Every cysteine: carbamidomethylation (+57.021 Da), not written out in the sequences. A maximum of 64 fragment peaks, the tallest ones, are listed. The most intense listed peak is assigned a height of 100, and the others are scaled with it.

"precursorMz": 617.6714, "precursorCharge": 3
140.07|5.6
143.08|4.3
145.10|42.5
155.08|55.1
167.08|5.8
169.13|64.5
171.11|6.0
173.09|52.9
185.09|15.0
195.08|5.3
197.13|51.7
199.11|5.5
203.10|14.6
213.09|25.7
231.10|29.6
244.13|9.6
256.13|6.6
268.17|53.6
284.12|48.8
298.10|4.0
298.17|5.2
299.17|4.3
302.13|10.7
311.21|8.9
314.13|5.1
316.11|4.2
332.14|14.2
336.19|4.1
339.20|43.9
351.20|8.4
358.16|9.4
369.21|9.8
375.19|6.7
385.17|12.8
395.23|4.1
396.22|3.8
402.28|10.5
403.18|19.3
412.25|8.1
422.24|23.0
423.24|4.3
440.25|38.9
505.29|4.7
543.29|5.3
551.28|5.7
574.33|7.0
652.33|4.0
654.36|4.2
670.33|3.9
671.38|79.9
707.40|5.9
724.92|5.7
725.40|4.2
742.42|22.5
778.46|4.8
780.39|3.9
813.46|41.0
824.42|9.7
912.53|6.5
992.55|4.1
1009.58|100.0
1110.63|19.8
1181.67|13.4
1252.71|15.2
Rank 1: ATETPVAATPVAAPGDRVK
Estimated confidence: 0.99
Competing matches: none close
Monoisotopic mass: 1849.9898 Da
Precursor error: +1.4 ppm
Explained intensity: 87%
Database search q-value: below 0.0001
Protein match: Dihydrolipoamide acetyltransferase component of pyruvate dehydrogenase complex (LtaPh_3627200, A0A640KUM4)
Location: 131-149
Species: Leishmania tarentolae
Neutral mass: 1849.992 Da
Interpreted peaks: y10 = 1009.58; y6 = 671.38; internal PV-CO = 169.13; b2-H2O = 155.08; internal PVA = 268.17; b2 = 173.09; internal PV = 197.13; b3-H2O = 284.12; internal PVAA = 339.20; a2 = 145.10; y8 = 813.46; internal PVAAT = 440.25; internal TE = 231.10; internal TE-H2O = 213.09; y7 = 742.42; y11 = 1110.63; b4 = 403.18; y13 = 1252.71; internal TE-CO = 203.10; internal TET = 332.14; y12 = 1181.67; b4-H2O = 385.17; b3 = 302.13; y3 = 402.28; internal TPVA = 369.21; b9-H2O = 824.42; internal AAT = 244.13; y5 = 574.33; a4 = 375.19; y9 = 912.53; internal VA = 171.11; y15++ = 724.92; internal TP = 199.11; internal TPV = 298.17; internal TET-H2O = 314.13; y10++ = 505.29; internal AA = 143.08; y6-NH3 = 654.36; y7-NH3 = 725.40; y6++ = 336.19; y10-NH3 = 992.55; b7-H2O = 652.33; b7 = 670.33

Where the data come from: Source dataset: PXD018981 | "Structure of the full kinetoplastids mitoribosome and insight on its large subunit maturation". Species listed for the study: Leishmania tarentolae and Trypanosoma cruzi cruzi. The proteins had been digested by trypsin. Mass spectrometer used: Q Exactive.